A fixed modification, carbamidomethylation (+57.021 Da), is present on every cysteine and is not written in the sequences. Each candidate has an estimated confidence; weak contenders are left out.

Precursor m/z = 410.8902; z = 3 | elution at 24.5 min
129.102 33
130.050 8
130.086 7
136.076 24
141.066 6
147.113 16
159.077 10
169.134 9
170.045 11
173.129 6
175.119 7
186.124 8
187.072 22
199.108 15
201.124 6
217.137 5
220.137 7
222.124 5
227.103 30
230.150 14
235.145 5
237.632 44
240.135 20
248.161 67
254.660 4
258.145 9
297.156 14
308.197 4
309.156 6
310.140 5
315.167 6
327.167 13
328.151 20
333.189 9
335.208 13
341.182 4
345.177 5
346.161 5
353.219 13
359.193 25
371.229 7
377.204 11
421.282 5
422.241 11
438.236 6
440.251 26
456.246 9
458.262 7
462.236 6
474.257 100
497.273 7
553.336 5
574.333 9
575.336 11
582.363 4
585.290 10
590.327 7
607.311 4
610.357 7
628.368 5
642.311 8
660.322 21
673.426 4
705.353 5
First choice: EKISLGEPETK
Conf.: almost certain
Modifications: none
Chemical formula: C53H91N13O20
Calculated monoisotopic mass: 1229.6503 Da
Error: -1.3 ppm
Matched intensity: 69%
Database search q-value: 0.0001
From protein: Pyruvate-ferredoxin/flavodoxin oxidoreductase (por, A0AA86AQI5)
Species: Sulfurospirillum multivorans
Precursor neutral mass: 1229.649 Da
Residues the ladder does not order: E1-K2
Peaks accounted for: 129.10 is y1-H2O, 130.09 is y1-NH3, 147.11 is y1, 159.08 is int GE-CO, 173.13 is int IS-CO, 187.07 is int GE, 199.11 is int EP-CO, 201.12 is int IS, 227.10 is int EP, 230.15 is a2, 237.63 is y4++, 240.14 is b2-H2O, 248.16 is y2, 258.15 is b2, 310.14 is int PET-H2O, 328.15 is int PET, 353.22 is b3-H2O, 359.19 is y3-H2O, 371.23 is b3, 377.20 is y3, 440.25 is b4-H2O, 456.25 is y4-H2O, 458.26 is b4, 474.26 is y4, 553.34 is b5-H2O, 585.29 is y5-H2O, 610.36 is b6-H2O, 628.37 is b6, 642.31 is y6-H2O, 660.32 is y6

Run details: The study's record names Sulfurospirillum multivorans and Sulfurospirillum cavolei NBRC 109482. Sample details: material: cells; extract: crude extract, short SDS gel cleanup. Proteins were digested with trypsin. Setup: Orbitrap Fusion, HCD.